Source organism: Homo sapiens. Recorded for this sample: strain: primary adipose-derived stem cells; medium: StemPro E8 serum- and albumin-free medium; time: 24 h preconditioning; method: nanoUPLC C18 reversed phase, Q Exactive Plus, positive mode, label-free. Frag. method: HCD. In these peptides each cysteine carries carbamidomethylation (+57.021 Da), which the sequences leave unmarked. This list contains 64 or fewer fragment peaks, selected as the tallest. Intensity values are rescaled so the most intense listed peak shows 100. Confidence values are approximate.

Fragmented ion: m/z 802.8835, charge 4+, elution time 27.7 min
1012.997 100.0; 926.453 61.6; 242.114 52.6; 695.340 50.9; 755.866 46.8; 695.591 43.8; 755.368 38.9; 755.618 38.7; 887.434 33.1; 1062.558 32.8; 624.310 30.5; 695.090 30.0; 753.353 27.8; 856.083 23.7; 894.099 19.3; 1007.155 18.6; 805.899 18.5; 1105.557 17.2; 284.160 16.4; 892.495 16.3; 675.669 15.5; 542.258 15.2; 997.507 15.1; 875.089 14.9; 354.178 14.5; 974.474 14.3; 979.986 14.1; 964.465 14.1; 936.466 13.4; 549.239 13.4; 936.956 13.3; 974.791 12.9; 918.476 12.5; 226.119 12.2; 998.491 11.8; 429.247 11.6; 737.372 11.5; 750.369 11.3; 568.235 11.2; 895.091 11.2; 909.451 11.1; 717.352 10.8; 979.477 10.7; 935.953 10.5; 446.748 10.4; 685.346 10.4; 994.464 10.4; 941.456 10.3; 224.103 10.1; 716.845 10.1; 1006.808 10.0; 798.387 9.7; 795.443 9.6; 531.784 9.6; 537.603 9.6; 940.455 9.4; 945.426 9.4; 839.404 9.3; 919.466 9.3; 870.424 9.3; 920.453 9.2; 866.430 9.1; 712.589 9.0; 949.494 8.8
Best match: [Carbamyl]-M[Oxidation]PGSPGGPGSDGKPGPPGSQGESGRPGPPGPSGPR (probable, 90%)
Modified residues: carbamylation on the N-terminus and oxidation on M1 | Calculated mass: 3207.4752 Da | Precursor error: +9.3 ppm | Matched intensity: 49% | Bond coverage: 13 of 34 | Observed mass: 3207.505 Da | Order not fixed by the main ion series: P8-D11, G12-K13, P17-R25, P26-R35
Identified fragments: 918.476 y10, 887.434 y19^2, 935.953 y20^2, 624.310 y20^3, 964.465 y21^2, 1012.997 y22^2, 675.669 y22^3, 1105.557 y24^2, 737.372 y24^3, 856.083 y28^3, 875.089 y29^3, 894.099 y30^3, 926.453 y31^3, 716.845 y32^4, 974.474 y33^3, 1006.808 y34^3, 755.368 y34^4, 224.103 b2-CH4SO, 242.114 PGS internal, 542.258 PGSDGK internal, 755.618 y34^4 isotope, 755.866 y34^4 2nd isotope